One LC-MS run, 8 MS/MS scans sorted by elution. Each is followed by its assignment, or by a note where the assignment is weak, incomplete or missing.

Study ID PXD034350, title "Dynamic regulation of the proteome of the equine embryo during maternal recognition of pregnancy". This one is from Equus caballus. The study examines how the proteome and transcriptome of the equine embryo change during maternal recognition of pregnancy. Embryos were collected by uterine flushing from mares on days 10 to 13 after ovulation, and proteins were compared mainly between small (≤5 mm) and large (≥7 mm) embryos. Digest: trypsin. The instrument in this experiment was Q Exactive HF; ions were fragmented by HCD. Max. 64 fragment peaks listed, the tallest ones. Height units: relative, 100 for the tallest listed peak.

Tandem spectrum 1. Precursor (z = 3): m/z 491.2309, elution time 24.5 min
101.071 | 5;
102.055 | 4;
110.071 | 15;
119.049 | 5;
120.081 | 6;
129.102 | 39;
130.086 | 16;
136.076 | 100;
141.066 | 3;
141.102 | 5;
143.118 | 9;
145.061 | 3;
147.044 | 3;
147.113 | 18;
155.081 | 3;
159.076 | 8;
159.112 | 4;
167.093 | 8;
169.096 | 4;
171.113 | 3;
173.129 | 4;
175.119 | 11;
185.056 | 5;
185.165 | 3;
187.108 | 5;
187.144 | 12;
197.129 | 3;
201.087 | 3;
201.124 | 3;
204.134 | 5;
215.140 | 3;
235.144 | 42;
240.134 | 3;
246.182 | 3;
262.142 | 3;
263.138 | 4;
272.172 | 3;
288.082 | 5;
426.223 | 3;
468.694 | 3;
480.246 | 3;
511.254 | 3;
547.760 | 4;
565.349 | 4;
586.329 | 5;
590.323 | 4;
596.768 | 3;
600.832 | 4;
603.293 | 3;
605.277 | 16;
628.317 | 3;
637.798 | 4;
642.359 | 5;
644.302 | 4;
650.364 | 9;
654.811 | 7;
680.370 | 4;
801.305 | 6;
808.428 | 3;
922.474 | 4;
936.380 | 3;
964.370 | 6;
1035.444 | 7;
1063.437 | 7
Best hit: YVDD[Carbamidomethyl]NQDRYVK (prob. 0.65); else YVD[Carbamidomethyl]DNQDRYVK (prob. 0.10); else another sequence or form (prob. 0.25)
Too few site-determining ions to place the modification firmly.
Measured neutral mass: 1470.671 Da
Annotation (best match): 136.076 immonium Y; 235.144 a(2); 129.102 y(1)-H2O; 147.113 y(1); 130.086 y(1)-NH3; 605.277 y(9) 2+; 654.811 y(10) 2+; 1035.444 a(8); 1063.437 b(8); 101.071 immonium Q; 288.082 DD[Carbamidomethyl] internal; 565.349 y(4); 680.370 y(5); 263.138 b(2); 922.474 y(7); 547.760 y(8) 2+; 596.768 y(9)-NH3 2+; 246.182 y(2); 808.428 y(6)

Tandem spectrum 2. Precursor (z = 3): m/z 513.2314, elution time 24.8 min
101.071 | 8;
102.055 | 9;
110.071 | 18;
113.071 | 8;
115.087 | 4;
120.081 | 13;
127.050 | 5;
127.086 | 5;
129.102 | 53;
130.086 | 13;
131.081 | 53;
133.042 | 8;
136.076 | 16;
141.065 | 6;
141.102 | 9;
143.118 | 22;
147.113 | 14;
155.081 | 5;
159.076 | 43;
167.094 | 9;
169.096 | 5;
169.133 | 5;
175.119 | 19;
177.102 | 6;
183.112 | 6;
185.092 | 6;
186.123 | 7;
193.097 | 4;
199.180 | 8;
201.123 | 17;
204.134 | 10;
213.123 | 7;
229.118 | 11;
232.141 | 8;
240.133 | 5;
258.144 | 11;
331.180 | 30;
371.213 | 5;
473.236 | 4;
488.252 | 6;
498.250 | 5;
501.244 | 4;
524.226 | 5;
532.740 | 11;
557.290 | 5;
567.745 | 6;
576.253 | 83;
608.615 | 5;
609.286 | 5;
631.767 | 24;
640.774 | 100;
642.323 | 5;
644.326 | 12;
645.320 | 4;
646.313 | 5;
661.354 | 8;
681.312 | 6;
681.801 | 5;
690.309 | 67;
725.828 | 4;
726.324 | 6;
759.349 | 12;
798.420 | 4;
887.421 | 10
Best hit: none found
Measured neutral mass: 1536.672 Da

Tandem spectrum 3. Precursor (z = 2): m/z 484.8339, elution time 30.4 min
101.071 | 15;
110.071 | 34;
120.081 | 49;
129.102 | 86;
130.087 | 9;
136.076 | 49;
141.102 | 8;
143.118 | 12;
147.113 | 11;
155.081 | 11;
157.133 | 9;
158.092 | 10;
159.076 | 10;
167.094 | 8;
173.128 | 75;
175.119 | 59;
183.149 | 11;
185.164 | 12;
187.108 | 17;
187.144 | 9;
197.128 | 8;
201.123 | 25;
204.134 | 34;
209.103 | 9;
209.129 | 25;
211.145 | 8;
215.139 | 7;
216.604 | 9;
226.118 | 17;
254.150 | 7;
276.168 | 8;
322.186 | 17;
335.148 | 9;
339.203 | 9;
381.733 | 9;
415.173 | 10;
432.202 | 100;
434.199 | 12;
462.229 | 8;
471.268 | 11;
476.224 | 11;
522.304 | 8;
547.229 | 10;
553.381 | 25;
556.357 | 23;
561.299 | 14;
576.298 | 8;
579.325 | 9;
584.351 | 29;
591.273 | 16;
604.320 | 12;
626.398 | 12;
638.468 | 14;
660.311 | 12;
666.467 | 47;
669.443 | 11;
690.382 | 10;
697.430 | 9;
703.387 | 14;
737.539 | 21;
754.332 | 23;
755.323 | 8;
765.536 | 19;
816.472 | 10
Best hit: [Carbamidomethyl]-LRLILVGK (prob. 0.10); else [Carbamidomethyl]-LRIILVGK (prob. 0.10); else [Carbamidomethyl]-LRILLVGK (prob. 0.10); else another sequence or form (prob. 0.70)
The sequence fits with Ile and with Leu.
Measured neutral mass: 967.653 Da
Annotation (best match): 129.102 y(1)-H2O; 666.467 b(5); 204.134 y(2); 553.381 b(4); 737.539 a(6); 765.536 b(6); 187.108 y(2)-NH3; 638.468 a(5); 143.118 a(1); 147.113 y(1); 130.087 y(1)-NH3

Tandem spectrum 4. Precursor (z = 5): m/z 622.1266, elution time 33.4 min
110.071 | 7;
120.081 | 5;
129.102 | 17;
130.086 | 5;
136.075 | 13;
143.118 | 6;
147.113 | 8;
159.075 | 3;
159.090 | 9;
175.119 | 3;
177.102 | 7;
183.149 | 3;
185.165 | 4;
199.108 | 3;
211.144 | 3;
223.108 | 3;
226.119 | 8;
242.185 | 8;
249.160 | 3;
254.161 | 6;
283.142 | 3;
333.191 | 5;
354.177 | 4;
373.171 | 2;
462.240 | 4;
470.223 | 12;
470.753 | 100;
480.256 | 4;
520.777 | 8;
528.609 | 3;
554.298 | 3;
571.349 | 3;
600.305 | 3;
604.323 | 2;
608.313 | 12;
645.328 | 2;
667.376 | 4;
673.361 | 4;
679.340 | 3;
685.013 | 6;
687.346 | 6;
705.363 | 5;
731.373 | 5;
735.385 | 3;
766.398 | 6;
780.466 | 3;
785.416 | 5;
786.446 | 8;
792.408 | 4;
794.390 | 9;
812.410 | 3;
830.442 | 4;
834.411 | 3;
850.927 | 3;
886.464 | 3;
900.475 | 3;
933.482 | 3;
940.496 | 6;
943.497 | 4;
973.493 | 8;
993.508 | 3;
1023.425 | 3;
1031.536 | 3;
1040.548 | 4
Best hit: IPQQSIILLHAC[Carbamidomethyl]AHNPTGVDPRPEQWK selected as M+1 (prob. 0.85); else another sequence or form (prob. 0.15)
Mods: carbamidomethylation on C12; Formula: C138H217N41O39S; Measured neutral mass: 3105.597 Da (M+1 peak); Residues the ladder does not order: I1-P2, Q3-S5, L8-N15, P16-D20, P21-R22, P23-Q25
Annotation: 470.753 y(7) 2+; 129.102 y(1)-H2O; 608.313 PRPEQ internal; 470.223 PTGVD internal; 794.390 PRPEQW internal; 159.090 immonium W; 226.119 PQ internal; 147.113 y(1); 110.071 immonium H; 687.346 y(5); 940.496 y(7); 254.161 PR internal; 333.191 y(2); 705.363 y(12) 2+; 130.086 y(1)-NH3; 667.376 b(6); 462.240 y(7)-NH3 2+; 354.177 PQQ internal; 480.256 PRPE internal; 183.149 a(2); 780.466 b(7); 211.144 b(2); 554.298 b(5); 199.108 PT internal; 159.075 TG internal; 373.171 TGVD internal

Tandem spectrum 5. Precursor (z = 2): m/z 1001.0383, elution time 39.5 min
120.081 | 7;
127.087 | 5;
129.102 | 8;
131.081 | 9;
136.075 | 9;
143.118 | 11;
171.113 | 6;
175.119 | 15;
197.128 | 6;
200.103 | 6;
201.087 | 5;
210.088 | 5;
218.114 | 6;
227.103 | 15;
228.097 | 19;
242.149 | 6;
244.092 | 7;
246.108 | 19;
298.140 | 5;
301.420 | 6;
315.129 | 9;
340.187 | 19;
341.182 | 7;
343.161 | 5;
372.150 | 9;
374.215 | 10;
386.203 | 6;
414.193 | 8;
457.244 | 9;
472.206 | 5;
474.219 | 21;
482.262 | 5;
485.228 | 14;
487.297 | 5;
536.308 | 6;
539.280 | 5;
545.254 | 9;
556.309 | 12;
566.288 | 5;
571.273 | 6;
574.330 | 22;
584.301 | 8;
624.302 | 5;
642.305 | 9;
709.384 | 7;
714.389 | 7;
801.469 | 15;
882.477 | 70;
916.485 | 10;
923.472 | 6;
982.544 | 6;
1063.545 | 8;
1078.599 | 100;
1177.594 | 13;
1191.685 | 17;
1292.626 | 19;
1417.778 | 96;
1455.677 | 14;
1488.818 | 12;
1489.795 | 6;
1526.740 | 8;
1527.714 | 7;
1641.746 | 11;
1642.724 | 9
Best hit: GIVN[Deamidated]GAAPELPVPAGGPALGSR (prob. 0.85); else another sequence or form (prob. 0.15)
Mods: deamidation on N4; Formula: C88H145N25O28; Measured neutral mass: 2000.062 Da; Residues the ladder does not order: G1-I2, V3-A6, P8-E9, P11-V12, P13-A14, G15-S21
Annotation: 1078.599 y(12); 1417.778 y(15); 882.477 y(10); 340.187 PEL internal; 1191.685 y(13); 175.119 y(1); 227.103 PE internal; 1488.818 y(16); 556.309 a(7); 143.118 a(2); 315.129 N[Deamidated]GAA internal; 584.301 b(7); 714.389 y(8); 244.092 N[Deamidated]GA internal; 242.149 ALG internal; 197.128 PV internal; 171.113 b(2); 536.308 PELPV internal; 200.103 GAA internal; 343.161 VN[Deamidated]GA internal; 566.288 b(7)-H2O; 298.140 APE internal

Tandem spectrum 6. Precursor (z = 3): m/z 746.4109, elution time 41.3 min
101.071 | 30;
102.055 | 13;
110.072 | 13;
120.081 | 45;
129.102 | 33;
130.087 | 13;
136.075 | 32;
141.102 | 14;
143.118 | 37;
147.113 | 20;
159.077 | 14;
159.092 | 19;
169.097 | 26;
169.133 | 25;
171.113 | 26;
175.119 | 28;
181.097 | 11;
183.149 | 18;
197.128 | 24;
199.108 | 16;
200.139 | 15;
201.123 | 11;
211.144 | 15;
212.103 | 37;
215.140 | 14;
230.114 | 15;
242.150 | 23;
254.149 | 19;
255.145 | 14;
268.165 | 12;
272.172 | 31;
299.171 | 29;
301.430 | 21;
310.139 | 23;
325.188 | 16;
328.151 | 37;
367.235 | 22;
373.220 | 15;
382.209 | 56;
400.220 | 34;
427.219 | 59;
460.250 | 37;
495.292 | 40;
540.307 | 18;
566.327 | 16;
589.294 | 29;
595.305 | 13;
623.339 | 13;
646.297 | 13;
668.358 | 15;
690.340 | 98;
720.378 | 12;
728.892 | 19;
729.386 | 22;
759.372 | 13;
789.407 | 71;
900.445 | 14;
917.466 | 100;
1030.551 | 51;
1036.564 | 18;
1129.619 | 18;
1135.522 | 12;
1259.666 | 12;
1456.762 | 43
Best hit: GIQTIAPVPTEVIQVTESTPR selected as M+1 (prob. 0.99)
Mods: none; Formula: C98H166N26O33; Measured neutral mass: 2236.211 Da (M+1 peak); Residues the ladder does not order: G1-I2, I5-V8, P9-E11
Annotation: 917.466 y(8); 690.340 y(6); 789.407 y(7); 427.219 VPTE internal; 382.209 b(4)-H2O; 1030.551 y(9); 1456.762 y(13); 495.292 b(5)-H2O; 143.118 a(2); 212.103 QT-H2O internal; 328.151 PTE internal; 460.250 y(4); 400.220 b(4); 272.172 y(2); 101.071 immonium Q; 299.171 b(3); 589.294 y(5); 175.119 y(1); 171.113 b(2); 169.097 AP internal; 169.133 PV-CO internal; 197.128 PV internal; 310.139 PTE-H2O internal; 242.150 IQ internal; 728.892 y(13) 2+; 1129.619 y(10); 199.108 PT internal; 566.327 b(6)-H2O; 230.114 QT internal; 668.358 PTEVIQ internal; 373.220 y(3); 255.145 y(2)-NH3; 141.102 AP-CO internal; 900.445 y(8)-NH3; 215.140 TI internal; 623.339 PVPTEV internal; 102.055 immonium E; 268.165 APV internal; 720.378 y(13)-NH3 2+; 201.123 VT internal; 181.097 PT-H2O internal

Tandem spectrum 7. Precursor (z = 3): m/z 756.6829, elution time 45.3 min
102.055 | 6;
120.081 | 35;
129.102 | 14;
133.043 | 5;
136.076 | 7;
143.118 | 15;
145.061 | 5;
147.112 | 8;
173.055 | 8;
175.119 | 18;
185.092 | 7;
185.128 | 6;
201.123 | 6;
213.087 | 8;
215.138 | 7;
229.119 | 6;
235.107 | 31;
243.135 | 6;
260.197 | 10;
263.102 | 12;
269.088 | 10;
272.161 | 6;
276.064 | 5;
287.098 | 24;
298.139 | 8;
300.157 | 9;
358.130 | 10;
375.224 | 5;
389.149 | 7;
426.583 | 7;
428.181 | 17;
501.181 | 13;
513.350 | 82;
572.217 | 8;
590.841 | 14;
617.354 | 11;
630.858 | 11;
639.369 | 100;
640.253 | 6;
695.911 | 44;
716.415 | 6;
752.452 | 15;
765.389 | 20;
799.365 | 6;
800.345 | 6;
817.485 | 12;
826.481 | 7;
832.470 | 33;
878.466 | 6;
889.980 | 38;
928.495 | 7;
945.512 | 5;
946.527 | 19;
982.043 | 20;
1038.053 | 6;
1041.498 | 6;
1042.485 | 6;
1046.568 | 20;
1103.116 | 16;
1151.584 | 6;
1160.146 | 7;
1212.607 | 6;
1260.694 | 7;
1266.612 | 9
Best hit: DFSDPSQDPDFAQTVELDLK selected as M+1 (prob. 0.90)
Mods: none; Formula: C99H147N23O38; Measured neutral mass: 2267.027 Da (M+1 peak); Residues the ladder does not order: D1-F2, S3-A12, Q13-T14, E16-L17
Annotation: 120.081 immonium F; 235.107 a(2); 129.102 y(1)-H2O; 263.102 b(2); 617.354 y(5); 260.197 y(2); 147.112 y(1); 928.495 y(8)-NH3; 716.415 y(6); 102.055 immonium E; 375.224 y(3); 945.512 y(8)

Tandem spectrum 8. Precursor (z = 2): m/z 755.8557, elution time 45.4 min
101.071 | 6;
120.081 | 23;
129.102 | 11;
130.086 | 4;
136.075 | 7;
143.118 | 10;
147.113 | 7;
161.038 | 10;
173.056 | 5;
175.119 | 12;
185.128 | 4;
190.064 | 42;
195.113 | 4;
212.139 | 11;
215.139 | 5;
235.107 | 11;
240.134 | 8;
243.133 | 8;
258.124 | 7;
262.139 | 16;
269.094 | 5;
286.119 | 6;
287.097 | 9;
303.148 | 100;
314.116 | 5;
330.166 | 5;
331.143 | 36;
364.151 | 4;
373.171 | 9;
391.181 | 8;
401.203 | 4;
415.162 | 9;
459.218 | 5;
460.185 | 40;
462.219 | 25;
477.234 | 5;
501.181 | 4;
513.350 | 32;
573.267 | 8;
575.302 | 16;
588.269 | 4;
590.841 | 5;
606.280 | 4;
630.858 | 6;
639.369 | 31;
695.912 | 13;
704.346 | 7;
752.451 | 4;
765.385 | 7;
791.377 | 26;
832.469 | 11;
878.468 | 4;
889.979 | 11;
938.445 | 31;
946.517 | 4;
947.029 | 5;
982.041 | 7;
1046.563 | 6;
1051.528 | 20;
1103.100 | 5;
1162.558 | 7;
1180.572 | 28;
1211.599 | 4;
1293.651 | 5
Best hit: [Carbamidomethyl]-C[Carbamidomethyl]LELFSELAEDK (prob. 0.70); else another sequence or form (prob. 0.30)
Measured neutral mass: 1509.697 Da
Annotation: 303.148 a(2); 190.064 a(1); 460.185 b(3); 331.143 b(2); 938.445 y(8); 1180.572 y(10); 791.377 y(7); 462.219 y(4); 120.081 immonium F; 1051.528 y(9); 262.139 y(2); 575.302 y(5); 129.102 y(1)-H2O; 235.107 FS internal; 373.171 y(3)-H2O; 391.181 y(3); 573.267 b(4); 243.133 LE internal; 704.346 y(6); 147.113 y(1); 1162.558 y(10)-H2O; 477.234 ELFS internal; 215.139 LE-CO internal; 330.166 SEL internal; 1293.651 y(11); 185.128 LA internal; 130.086 y(1)-NH3; 364.151 FSE internal; 401.203 SELA internal